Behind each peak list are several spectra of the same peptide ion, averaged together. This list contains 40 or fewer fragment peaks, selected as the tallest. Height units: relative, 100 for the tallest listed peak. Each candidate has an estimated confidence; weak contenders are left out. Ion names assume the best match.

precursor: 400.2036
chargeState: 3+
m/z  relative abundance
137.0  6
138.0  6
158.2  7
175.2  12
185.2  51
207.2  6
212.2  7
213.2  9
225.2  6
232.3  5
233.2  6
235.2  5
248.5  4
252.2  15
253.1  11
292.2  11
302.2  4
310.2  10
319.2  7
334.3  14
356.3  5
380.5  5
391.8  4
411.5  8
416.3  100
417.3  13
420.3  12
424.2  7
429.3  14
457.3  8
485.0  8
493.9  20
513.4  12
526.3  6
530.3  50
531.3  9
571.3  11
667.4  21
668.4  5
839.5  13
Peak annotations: {"y1-NH3": 158.2, "y1": 175.2, "a2": 185.2, "b2": 213.2, "y2": 232.3, "y3-NH3": 302.2, "y3": 319.2, "y6 2+": 334.3, "y7 2+": 391.8, "y4": 416.3, "y8 2+": 420.3, "y9 2+": 493.9, "y5": 530.3, "y5 13C": 531.3, "y6": 667.4, "y6 13C": 668.4, "y8": 839.5}
Peptide call: VLFGDHNPSGR
Confidence in the match: 0.99
Modified residues: none

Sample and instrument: Source species: Zea mays. Fragment ions were generated by HCD. The fragment scans are low resolution (about ±0.5 m/z).